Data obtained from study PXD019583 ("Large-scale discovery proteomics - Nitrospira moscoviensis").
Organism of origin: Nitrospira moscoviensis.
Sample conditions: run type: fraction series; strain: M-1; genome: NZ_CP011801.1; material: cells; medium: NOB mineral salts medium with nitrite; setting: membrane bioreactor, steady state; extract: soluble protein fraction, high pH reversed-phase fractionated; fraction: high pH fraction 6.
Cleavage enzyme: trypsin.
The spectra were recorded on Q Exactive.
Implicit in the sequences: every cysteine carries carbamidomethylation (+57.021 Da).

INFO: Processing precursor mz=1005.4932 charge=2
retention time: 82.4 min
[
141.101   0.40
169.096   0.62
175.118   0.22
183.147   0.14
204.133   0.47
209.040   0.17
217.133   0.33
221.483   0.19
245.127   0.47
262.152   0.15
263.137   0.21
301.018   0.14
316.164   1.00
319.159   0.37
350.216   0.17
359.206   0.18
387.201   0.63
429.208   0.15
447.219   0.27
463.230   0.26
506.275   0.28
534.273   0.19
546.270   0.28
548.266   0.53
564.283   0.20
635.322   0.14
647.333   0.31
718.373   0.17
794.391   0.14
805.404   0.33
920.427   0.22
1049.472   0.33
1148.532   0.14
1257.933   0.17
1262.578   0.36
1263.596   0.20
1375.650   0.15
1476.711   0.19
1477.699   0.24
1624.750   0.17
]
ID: APFAFTINVEDSAVTQDGK
Match confidence: 99%
Alternatives: none in contention
Modified residues: none | Chemical formula: C89H136N22O31 | Precursor mass error: -1.2 ppm | Share of listed intensity explained: 77% | Backbone bonds with an ion: 16 of 18 | Source protein: DUF3386 family protein (NITMOv2_2388, A0A0K2GCX5) | Species: Nitrospira moscoviensis
Labelled peaks:
| m/z | ion |
|---|---|
| 141.101 | a(2) |
| 169.096 | b(2) |
| 204.133 | y(2) |
| 217.133 | int. PF-CO |
| 245.127 | int. PF |
| 316.164 | b(3) |
| 319.159 | y(3) |
| 359.206 | a(4) |
| 387.201 | b(4) |
| 429.208 | y(4)-H2O |
| 447.219 | y(4) |
| 463.230 | int. PFAF |
| 506.275 | a(5) |
| 534.273 | b(5) |
| 548.266 | y(5) |
| 564.283 | int. PFAFT |
| 635.322 | b(6) |
| 647.333 | y(6) |
| 718.373 | y(7) |
| 805.404 | y(8) |
| 920.427 | y(9) |
| 1049.472 | y(10) |
| 1148.532 | y(11) |
| 1262.578 | y(12) |
| 1375.650 | y(13) |
| 1476.711 | y(14) |